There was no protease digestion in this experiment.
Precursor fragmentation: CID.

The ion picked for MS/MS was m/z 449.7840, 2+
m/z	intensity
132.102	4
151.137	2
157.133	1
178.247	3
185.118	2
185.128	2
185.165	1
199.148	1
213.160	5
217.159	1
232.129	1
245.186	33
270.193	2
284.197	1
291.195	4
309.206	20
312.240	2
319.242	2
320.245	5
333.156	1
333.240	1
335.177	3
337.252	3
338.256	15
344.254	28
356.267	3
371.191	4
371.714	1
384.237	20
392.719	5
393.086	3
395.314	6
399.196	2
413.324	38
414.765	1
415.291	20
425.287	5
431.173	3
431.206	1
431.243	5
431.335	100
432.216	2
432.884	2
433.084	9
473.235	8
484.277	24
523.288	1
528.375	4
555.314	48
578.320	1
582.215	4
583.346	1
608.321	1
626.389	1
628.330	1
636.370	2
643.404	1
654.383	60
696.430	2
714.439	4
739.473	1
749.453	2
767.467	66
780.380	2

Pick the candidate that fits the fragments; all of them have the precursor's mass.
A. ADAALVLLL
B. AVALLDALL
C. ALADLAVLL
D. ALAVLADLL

ALADLAVLL, choice C. Count the b and y ions that match: 4 for A, 6 for B, 13 for C and 8 for D.

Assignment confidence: firm
Peak assignments:
y1+	132.10
a2+	157.13
b2+	185.13
internal VL-CO	185.17
internal VL	213.16
y2+	245.19
internal LAV	284.20
y3+	344.25
b4+	371.19
y4+	415.29
b5+	484.28
y5+	528.38
b6+	555.31
a7+	626.39
b7-H2O+	636.37
y6+	643.40
b7+	654.38
y7-H2O+	696.43
y7+	714.44
a8+	739.47
b8-H2O+	749.45
b8+	767.47